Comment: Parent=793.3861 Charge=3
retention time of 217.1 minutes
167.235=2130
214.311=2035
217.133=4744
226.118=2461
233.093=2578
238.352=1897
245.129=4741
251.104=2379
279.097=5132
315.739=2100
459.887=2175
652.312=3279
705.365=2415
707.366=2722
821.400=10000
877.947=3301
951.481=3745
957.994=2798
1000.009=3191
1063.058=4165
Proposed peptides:
- YDTPFIFAEVNSDKVYWQR (confidence 90%)
Modified residues: none; Calculated monoisotopic mass: 2377.1379 Da; Explained intensity: 53%; Residues whose order the peaks leave open: Y1-D2, F7-V15, W17-R19
Labelled peaks:
mz,ion
245.129,y3²⁺
652.312,y4
821.400,y13²⁺
877.947,y14²⁺
951.481,y15²⁺
1000.009,y16²⁺
279.097,b2
251.104,a2

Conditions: Protease used: trypsin. Mass spectrometer used: Q Exactive.